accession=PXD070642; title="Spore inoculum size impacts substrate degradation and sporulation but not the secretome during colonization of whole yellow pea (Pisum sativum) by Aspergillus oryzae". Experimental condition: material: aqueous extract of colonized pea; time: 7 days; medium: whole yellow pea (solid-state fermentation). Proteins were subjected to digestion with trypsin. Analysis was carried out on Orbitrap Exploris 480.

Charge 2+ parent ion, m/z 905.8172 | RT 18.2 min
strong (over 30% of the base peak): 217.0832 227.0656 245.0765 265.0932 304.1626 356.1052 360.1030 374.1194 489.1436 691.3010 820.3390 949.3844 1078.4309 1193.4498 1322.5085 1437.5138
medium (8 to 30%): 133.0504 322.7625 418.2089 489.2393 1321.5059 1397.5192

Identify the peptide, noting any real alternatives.
EDEDEDEEEEEERE (prob. 0.99)

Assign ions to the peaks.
[(217.08, "a2"), (227.07, "b2-H2O"), (245.08, "b2"), (304.16, "y2"), (356.11, "b3-H2O"), (360.10, "DED internal"), (374.12, "b3"), (489.14, "b4"), (691.30, "y5"), (820.34, "y6"), (949.38, "y7"), (1078.43, "y8"), (1193.45, "y9"), (1322.51, "y10"), (1437.51, "y11")]

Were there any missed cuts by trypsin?
Uncut after R13; total 1.

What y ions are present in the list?
y2, y5, y6, y7, y8, y9, y10 and y11.